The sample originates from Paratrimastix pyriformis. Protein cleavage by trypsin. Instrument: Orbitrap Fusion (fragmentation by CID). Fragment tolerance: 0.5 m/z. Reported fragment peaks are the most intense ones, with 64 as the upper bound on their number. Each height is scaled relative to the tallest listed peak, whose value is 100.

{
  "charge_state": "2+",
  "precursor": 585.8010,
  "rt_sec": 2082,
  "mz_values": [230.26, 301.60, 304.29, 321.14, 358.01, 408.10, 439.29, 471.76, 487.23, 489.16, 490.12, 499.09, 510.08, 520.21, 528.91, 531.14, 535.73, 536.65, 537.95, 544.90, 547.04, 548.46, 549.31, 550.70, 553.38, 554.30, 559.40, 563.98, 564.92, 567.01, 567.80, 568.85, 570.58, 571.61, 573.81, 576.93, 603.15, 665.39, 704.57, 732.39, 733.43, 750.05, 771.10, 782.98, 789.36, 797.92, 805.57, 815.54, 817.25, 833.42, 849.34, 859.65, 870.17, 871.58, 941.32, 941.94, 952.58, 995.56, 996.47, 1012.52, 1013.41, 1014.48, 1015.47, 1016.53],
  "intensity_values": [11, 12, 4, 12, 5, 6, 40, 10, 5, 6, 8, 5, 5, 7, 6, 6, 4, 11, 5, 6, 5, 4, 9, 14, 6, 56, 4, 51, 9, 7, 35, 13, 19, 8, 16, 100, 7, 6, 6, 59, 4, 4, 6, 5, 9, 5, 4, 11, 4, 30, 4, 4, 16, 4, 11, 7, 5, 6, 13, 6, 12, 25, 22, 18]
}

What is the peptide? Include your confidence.
(+229.16)-ASTNETYR (near certain)

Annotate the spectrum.
  576.93 prec-H2O^2+
  732.39 b5
  439.29 y3
  833.42 b6
  870.17 y7
  996.47 b7
  321.14 y2-NH3
  815.54 b6-H2O
  489.16 b3
  733.43 b5 M+1